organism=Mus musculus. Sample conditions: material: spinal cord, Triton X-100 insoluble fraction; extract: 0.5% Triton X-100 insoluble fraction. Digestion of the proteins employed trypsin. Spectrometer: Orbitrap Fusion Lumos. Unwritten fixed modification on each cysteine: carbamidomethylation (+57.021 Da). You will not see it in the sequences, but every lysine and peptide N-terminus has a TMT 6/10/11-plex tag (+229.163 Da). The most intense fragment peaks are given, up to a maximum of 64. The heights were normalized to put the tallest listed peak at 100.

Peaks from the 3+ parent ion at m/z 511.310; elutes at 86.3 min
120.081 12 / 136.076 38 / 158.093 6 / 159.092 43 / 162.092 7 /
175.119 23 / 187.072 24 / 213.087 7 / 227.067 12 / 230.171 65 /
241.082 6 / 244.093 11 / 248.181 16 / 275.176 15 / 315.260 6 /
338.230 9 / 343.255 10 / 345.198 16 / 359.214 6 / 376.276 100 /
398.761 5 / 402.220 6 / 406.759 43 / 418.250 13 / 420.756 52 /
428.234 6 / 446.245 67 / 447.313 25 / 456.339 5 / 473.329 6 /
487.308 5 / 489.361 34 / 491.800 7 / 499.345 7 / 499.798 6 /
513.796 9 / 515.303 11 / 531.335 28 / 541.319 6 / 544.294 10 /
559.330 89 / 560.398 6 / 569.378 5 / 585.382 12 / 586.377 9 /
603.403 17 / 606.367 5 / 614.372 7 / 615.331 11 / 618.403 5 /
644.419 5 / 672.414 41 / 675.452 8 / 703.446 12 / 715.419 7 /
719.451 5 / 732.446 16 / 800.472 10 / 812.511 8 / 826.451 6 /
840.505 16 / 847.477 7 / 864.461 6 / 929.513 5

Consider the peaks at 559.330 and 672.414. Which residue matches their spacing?
Gap of 113.084 observed, consistent with residue mass 113.084 for leucine or isoleucine (L/I).

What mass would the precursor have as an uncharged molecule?
Subtract 1.00728 from the m/z and multiply the result by 3: 1530.908 Da.

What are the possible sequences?
DTILQENLK
Est. probability: 0.99

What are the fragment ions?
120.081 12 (unassigned) / 136.076 38 (unassigned) / 158.093 6 (unassigned) / 159.092 43 (unassigned) / 162.092 7 (unassigned) /
175.119 23 (unassigned) / 187.072 24 (unassigned) / 213.087 7 (unassigned) / 227.067 12 (unassigned) / 230.171 65 (tag ion) /
241.082 6 (unassigned) / 244.093 11 (internal-EN) / 248.181 16 (unassigned) / 275.176 15 (unassigned) / 315.260 6 (unassigned) /
338.230 9 (unassigned) / 343.255 10 (unassigned) / 345.198 16 (b1) / 359.214 6 (unassigned) / 376.276 100 (y1) /
398.761 5 (unassigned) / 402.220 6 (unassigned) / 406.759 43 (unassigned) / 418.250 13 (a2) / 420.756 52 (unassigned) /
428.234 6 (b2-18) / 446.245 67 (b2) / 447.313 25 (unassigned) / 456.339 5 (unassigned) / 473.329 6 (unassigned) /
487.308 5 (unassigned) / 489.361 34 (y2) / 491.800 7 (unassigned) / 499.345 7 (unassigned) / 499.798 6 (unassigned) /
513.796 9 (unassigned) / 515.303 11 (unassigned) / 531.335 28 (a3) / 541.319 6 (b3-18) / 544.294 10 (unassigned) /
559.330 89 (b3) / 560.398 6 (unassigned) / 569.378 5 (unassigned) / 585.382 12 (unassigned) / 586.377 9 (y3-17) /
603.403 17 (y3) / 606.367 5 (unassigned) / 614.372 7 (unassigned) / 615.331 11 (unassigned) / 618.403 5 (unassigned) /
644.419 5 (a4) / 672.414 41 (b4) / 675.452 8 (unassigned) / 703.446 12 (unassigned) / 715.419 7 (y4-17) /
719.451 5 (unassigned) / 732.446 16 (y4) / 800.472 10 (b5) / 812.511 8 (unassigned) / 826.451 6 (unassigned) /
840.505 16 (unassigned) / 847.477 7 (unassigned) / 864.461 6 (unassigned) / 929.513 5 (b6)

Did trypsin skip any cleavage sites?
None present.

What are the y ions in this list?
y1, y2, y3 and y4.

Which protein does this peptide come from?
Guanine nucleotide-binding protein subunit alpha-12 (Gna12, P27600), residues 366 to 374.

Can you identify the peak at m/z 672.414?
It is b4 at m/z 672.414: the first 4 residues (DTIL), charge 1+.